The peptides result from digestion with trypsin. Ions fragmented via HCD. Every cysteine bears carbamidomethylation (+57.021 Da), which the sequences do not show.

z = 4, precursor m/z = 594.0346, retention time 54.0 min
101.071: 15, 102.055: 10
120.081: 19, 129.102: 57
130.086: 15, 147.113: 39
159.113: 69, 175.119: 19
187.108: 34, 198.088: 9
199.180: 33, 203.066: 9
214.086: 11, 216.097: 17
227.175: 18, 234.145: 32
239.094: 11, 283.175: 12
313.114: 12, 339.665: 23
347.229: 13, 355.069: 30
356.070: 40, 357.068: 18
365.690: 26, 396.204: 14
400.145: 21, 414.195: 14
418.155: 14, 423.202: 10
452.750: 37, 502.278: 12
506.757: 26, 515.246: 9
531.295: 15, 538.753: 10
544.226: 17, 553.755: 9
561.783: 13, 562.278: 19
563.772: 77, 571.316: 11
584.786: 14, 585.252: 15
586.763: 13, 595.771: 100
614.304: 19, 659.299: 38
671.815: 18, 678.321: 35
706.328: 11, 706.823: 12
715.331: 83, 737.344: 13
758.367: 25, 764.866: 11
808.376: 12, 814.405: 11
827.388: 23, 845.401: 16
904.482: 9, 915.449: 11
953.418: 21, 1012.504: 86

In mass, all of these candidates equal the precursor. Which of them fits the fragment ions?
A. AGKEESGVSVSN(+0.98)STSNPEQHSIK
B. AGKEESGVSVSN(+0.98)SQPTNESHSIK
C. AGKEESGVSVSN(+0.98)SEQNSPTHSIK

(B)
b and y ions matched: 13 for A, 18 for B and 13 for C.

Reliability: 95%
Explained peaks: 101.071 -> a2, 102.055 -> Imm-E, 120.081 -> b3-18(2+), 129.102 -> y1-18, 130.086 -> y1-17, 147.113 -> y1, 347.229 -> y3, 414.195 -> b9-18(2+), 418.155 -> SN(+0.98)SQ internal, 423.202 -> b9(2+), 506.757 -> y9(2+), 515.246 -> b5, 561.783 -> y10-18(2+), 562.278 -> y10-17(2+), 571.316 -> y5, 585.252 -> b6-17, 614.304 -> y11(2+), 659.299 -> b7, 671.815 -> y12(2+), 706.328 -> y20(3+), 706.823 -> y13-17(2+), 715.331 -> y13(2+), 758.367 -> b8, 764.866 -> y14(2+), 808.376 -> y15(2+), 814.405 -> y7, 827.388 -> b9-18, 845.401 -> b9, 915.449 -> y8, 1012.504 -> y9